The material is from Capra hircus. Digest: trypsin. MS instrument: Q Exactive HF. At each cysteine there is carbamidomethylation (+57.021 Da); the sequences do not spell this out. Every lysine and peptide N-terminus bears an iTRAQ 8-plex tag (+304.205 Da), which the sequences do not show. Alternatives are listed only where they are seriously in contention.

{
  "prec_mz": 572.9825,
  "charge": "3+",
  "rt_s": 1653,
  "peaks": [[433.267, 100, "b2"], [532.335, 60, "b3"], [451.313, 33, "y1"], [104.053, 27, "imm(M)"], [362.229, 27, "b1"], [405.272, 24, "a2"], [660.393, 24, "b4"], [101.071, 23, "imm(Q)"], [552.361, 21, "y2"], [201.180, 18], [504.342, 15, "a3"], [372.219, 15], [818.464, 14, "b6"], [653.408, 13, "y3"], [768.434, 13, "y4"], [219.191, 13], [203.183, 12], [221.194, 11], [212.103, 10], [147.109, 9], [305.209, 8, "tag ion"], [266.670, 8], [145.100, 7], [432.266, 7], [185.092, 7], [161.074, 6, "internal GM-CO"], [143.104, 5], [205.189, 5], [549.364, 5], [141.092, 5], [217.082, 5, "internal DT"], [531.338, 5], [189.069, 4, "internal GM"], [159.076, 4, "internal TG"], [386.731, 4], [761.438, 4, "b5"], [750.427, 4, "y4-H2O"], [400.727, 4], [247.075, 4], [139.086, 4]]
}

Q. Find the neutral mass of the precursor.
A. It is 1715.926 Da, since (m/z − 1.00728) × 3 gives that value.

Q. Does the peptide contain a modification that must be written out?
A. None to report.

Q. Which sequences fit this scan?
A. GAVQTGMDTTK (99%)